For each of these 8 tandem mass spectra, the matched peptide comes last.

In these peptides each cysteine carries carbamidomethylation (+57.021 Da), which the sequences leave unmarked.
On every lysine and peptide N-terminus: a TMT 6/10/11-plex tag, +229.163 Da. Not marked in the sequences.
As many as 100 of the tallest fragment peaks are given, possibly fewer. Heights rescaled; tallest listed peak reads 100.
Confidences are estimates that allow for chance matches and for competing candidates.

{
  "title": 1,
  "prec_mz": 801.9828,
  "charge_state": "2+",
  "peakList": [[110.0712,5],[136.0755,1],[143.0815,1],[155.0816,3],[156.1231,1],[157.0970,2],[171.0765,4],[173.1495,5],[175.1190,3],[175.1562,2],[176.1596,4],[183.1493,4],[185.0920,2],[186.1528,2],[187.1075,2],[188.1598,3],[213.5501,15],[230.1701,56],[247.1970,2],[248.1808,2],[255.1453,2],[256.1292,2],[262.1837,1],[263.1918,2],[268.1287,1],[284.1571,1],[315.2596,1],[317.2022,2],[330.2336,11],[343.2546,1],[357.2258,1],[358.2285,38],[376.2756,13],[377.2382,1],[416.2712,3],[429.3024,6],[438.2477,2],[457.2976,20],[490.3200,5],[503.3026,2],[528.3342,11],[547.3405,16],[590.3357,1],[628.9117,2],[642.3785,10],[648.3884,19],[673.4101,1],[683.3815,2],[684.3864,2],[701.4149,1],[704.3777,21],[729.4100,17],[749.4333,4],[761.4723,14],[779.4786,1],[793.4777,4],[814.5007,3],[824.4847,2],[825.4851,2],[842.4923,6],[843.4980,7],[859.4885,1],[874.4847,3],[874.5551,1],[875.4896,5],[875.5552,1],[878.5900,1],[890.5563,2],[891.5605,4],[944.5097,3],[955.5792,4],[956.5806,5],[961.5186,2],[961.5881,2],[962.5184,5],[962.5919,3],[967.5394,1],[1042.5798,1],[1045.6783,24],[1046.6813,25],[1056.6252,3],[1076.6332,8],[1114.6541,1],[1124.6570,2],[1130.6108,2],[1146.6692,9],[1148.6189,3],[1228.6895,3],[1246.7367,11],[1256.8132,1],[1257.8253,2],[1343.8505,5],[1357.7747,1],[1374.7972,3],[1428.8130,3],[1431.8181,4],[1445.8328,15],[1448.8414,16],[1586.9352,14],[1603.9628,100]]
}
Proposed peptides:
1. QVANSIITGNK: 0.99
Precursor error: +0.2 ppm; Cleavages seen: 10 of 10; Organism: Homo sapiens; Order not shown by the fragments: none
Matched peaks:
230.17 tag ion
330.23 a1
358.23 b1
376.28 y1
429.30 a2
457.30 b2
490.32 y2
528.33 b3
547.34 y3
642.38 b4
648.39 y4
701.41 a5
729.41 b5
761.47 y5
814.50 a6
824.48 b6-H2O
842.49 b6
874.56 y6
875.56 y6 13C
955.58 b7
961.59 y7
1056.63 b8
1146.67 y9

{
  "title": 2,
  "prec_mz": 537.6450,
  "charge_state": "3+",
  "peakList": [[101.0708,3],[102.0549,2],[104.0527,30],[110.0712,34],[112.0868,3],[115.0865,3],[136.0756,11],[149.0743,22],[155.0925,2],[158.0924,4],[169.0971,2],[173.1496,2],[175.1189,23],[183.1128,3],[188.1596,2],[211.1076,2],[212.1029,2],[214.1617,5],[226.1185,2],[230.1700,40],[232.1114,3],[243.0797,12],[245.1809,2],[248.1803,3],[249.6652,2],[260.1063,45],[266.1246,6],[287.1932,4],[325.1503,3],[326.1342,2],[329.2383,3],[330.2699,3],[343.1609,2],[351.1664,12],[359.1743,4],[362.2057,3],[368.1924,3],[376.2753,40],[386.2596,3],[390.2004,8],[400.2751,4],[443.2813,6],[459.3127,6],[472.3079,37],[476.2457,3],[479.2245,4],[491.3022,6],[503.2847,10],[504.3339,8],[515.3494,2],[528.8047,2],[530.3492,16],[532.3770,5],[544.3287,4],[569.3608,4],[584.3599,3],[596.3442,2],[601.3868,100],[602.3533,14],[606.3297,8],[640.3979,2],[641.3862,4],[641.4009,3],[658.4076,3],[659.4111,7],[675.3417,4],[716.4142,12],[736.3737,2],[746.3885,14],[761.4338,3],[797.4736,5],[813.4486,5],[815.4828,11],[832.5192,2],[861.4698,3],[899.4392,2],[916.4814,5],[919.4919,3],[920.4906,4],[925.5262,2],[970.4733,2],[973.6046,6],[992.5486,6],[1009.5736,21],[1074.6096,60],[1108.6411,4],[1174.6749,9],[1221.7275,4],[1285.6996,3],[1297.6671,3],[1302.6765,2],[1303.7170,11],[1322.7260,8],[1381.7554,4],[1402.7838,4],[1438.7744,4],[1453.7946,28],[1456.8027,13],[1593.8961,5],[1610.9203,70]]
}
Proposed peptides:
1. CIVPNHEKR: 0.90
Precursor error: +0.2 ppm; Cleavages seen: 6 of 8; Organism: Homo sapiens; Order not shown by the fragments: P4-N5, H6-E7
Matched peaks:
102.05 imm E
110.07 imm H
112.09 imm R-NH3
158.09 y1-NH3
175.12 y1
230.17 tag ion
362.21 a1
390.20 b1
503.28 b2
515.35 y2-NH3
532.38 y2
602.35 b3
813.45 b5
992.55 y6-NH3
1009.57 y6
1108.64 y7
1221.73 y8
1610.92 precursor

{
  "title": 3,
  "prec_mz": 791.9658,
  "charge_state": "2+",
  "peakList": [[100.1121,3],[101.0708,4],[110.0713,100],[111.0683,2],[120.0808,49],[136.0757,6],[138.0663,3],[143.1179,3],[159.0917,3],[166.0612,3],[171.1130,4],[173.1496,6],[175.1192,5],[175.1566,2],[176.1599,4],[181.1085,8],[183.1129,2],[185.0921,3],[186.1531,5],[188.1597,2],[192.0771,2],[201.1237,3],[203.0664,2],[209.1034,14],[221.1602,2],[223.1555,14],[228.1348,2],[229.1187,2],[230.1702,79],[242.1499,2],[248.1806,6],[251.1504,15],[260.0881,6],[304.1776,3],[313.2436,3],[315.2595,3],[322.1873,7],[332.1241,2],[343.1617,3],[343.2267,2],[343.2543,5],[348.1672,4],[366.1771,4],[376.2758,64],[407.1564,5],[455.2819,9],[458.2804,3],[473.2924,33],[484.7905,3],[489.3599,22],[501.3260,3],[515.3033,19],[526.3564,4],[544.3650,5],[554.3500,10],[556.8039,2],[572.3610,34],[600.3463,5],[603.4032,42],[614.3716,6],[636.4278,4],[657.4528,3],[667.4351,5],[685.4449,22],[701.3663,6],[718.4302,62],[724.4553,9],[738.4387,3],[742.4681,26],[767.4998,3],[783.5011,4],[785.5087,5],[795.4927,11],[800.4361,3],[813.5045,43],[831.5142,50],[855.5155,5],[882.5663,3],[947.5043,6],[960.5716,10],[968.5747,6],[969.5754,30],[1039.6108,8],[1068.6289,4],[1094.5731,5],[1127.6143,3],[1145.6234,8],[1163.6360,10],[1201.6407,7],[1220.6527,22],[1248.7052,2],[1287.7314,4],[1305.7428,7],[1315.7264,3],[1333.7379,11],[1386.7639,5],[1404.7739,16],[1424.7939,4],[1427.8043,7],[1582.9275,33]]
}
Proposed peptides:
1. LGDGEVFFLK: 0.99
Precursor error: -0.1 ppm; Cleavages seen: 7 of 9; Organism: Homo sapiens; Order not shown by the fragments: G2-D3, G4-E5
Matched peaks:
120.08 imm F
230.17 tag ion
315.26 a1
343.25 b1
376.28 y1
489.36 y2
515.30 b3
636.43 y3
701.37 b5
783.50 y4
800.44 b6
882.57 y5
947.50 b7
1068.63 y7
1094.57 b8
1582.93 precursor

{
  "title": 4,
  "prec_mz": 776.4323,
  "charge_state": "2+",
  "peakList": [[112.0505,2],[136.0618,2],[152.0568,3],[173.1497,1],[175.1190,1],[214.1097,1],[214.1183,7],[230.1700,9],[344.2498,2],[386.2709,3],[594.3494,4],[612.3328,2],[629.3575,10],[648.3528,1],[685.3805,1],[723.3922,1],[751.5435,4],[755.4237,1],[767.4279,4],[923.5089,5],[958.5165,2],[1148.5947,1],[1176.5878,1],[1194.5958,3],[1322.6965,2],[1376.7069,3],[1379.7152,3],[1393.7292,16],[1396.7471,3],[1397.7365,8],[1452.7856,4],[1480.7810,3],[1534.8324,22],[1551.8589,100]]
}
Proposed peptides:
1. RQDSLESMK: 0.90
Precursor error: +0.5 ppm; Cleavages seen: 5 of 8; Organism: Homo sapiens; Order not shown by the fragments: Q2-D3, S4-L5, S7-M8
Matched peaks:
230.17 tag ion
386.27 b1
594.35 y3
612.33 b3-NH3
629.36 b3
723.39 y4
767.43 precursor-H2O^2+
923.51 y6
958.52 b6
1148.59 a8
1176.59 b8
1551.86 precursor

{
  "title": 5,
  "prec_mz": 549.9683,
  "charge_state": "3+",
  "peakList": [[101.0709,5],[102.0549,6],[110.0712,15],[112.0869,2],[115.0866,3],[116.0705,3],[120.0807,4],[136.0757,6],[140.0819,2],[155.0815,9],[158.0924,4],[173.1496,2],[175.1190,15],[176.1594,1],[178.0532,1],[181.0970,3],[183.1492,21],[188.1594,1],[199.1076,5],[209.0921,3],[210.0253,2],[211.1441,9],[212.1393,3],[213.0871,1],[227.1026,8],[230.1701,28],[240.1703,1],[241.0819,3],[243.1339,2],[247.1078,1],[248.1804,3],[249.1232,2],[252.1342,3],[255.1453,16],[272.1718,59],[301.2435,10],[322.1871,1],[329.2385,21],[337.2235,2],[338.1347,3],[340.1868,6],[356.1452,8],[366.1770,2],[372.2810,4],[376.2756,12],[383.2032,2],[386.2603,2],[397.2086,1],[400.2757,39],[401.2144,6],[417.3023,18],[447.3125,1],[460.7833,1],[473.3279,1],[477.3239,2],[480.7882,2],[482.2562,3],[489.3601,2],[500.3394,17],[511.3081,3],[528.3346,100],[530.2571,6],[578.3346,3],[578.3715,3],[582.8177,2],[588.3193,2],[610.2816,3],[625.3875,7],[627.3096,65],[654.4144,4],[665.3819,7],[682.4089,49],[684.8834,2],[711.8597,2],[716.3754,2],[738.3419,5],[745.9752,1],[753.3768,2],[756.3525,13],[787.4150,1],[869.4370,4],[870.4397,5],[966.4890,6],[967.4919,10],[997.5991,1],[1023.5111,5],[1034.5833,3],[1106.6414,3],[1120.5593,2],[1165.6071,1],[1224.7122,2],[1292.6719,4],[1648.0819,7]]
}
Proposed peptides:
1. VAQPGPLEPEEPR: 0.99
Precursor error: -0.0 ppm; Cleavages seen: 12 of 12; Organism: Homo sapiens; Order not shown by the fragments: none
Matched peaks:
101.07 imm Q
102.05 imm E
112.09 imm R-NH3
155.08 internal PG
158.09 y1-NH3
175.12 y1
183.15 internal PL-CO
199.11 internal EP-CO
209.09 internal EP-H2O
211.14 internal PL
227.10 internal EP
230.17 tag ion
243.13 internal LE
252.13 internal PGP
255.15 y2-NH3
272.17 y2
301.24 a1
329.24 b1
338.13 internal EPE-H2O
340.19 internal PLE
356.15 internal EPE
372.28 a2
383.20 y3-H2O
397.21 internal GPLE
400.28 b2
401.21 y3
500.34 a3
511.31 b3-NH3
528.33 b3
530.26 y4
610.28 y5-NH3
625.39 b4
627.31 y5
654.41 a5
665.38 b5-NH3
682.41 b5
738.34 y6-H2O
756.35 y6
869.44 y7
966.49 y8
1023.51 y9
1120.56 y10

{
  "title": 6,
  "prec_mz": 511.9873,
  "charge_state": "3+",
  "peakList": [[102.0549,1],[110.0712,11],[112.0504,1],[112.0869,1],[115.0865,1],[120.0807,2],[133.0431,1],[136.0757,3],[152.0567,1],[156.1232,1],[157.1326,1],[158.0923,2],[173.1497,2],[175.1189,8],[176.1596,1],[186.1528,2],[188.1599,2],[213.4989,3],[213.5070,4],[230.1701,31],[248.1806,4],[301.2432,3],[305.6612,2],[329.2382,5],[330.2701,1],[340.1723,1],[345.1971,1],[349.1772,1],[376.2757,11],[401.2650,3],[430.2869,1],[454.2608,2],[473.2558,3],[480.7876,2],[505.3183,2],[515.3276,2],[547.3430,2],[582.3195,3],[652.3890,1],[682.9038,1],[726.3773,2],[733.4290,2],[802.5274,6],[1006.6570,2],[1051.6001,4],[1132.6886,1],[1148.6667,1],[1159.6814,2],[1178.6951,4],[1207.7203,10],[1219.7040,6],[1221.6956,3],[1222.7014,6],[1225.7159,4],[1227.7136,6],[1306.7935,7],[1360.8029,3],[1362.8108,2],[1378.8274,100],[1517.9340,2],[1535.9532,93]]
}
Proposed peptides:
1. VKDVEEK: 0.90
Precursor error: +1.2 ppm; Cleavages seen: 4 of 6; Organism: Homo sapiens; Order not shown by the fragments: K2-D3, V4-E5
Matched peaks:
102.05 imm E
230.17 tag ion
301.24 a1
329.24 b1
376.28 y1
401.27 b3^2+
505.32 y2
733.43 y4

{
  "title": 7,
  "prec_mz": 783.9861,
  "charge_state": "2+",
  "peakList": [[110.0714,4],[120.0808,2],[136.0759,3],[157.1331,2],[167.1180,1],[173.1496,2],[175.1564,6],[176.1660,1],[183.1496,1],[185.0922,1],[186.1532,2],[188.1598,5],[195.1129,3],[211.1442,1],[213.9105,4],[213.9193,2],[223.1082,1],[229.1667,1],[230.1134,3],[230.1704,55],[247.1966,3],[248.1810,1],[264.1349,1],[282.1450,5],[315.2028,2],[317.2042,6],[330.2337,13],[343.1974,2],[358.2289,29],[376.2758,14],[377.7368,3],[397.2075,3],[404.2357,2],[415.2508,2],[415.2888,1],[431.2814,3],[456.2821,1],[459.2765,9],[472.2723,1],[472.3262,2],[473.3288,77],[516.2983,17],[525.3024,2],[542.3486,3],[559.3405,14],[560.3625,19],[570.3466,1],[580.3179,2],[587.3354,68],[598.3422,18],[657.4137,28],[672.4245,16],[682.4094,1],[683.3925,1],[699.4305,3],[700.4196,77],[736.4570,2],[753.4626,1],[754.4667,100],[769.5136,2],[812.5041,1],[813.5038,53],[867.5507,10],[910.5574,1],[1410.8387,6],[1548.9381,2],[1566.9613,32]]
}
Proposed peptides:
1. QTGAILPPSPK: 0.99
Precursor error: +1.9 ppm; Cleavages seen: 10 of 10; Organism: Homo sapiens; Order not shown by the fragments: none
Matched peaks:
167.12 internal PP-CO
183.15 internal LP-CO
185.09 internal PS
195.11 internal PP
211.14 internal LP
230.11 internal TGA
230.17 tag ion
264.13 internal PPS-H2O
282.15 internal PPS
330.23 a1
343.20 internal TGAI
358.23 b1
376.28 y1
377.74 y5^2+
431.28 a2
459.28 b2
473.33 y2
516.30 b3
542.35 y3-H2O
559.34 a4
560.36 y3
587.34 b4
657.41 y4
672.42 a5
682.41 b5-H2O
683.39 b5-NH3
700.42 b5
736.46 y5-H2O
754.47 y5
813.50 b6
867.55 y6
910.56 b7
1566.96 precursor

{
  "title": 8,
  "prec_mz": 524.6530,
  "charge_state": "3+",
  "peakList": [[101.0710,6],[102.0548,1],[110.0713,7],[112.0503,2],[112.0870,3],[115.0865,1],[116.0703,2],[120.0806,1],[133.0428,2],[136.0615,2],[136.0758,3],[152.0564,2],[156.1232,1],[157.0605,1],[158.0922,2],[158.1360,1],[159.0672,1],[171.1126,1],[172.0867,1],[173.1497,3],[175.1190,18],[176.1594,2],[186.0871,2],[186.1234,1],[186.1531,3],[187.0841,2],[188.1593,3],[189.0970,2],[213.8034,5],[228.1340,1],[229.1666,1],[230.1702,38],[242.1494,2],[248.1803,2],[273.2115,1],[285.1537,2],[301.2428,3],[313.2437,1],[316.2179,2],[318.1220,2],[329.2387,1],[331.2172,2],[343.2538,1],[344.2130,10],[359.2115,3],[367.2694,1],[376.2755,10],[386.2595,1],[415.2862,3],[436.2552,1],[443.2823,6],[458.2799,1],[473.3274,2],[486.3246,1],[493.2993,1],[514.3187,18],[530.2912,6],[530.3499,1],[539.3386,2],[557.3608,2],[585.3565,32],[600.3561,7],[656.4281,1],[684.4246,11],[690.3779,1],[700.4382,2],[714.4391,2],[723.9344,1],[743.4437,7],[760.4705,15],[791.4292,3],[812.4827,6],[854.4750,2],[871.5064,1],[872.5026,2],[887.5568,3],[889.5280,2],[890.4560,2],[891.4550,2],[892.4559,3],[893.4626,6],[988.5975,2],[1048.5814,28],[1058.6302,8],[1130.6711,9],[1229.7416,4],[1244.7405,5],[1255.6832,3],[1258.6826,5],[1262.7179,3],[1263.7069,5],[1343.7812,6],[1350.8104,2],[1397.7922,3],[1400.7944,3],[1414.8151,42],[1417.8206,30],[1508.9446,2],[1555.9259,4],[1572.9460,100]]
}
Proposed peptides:
1. NVAAVQPMKR: 0.99
Precursor error: -0.7 ppm; Cleavages seen: 7 of 9; Organism: Homo sapiens; Order not shown by the fragments: P7-K9
Matched peaks:
101.07 imm Q
112.09 imm R-NH3
158.09 y1-NH3
175.12 y1
230.17 tag ion
242.15 internal VAA
316.22 a1
344.21 b1
415.29 a2
436.26 y5-NH3^2+
443.28 b2
486.32 a3
514.32 b3
557.36 a4
585.36 b4
656.43 a5
684.42 b5
743.44 y4-NH3
760.47 y4
812.48 b6
871.51 y5-NH3
1058.63 y7

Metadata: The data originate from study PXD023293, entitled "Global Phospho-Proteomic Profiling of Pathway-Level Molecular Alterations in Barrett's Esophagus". Organism(s): Homo sapiens. Pilot study mapping proteome and phosphoproteome changes in Barrett's esophagus lesions versus paired adjacent normal squamous tissue and biopsies from non-Barrett's patients. Two cohorts of ten biopsies each (discovery, deeply fractionated; validation, shallow) were TMT-multiplexed, with phosphopeptide enrichment. The digest was prepared with trypsin. The mass spectrometer used for acquisition was Q Exactive HF-X. Peaks come from MaxQuant's processed lists, in which most multiply charged fragments are given as 1+.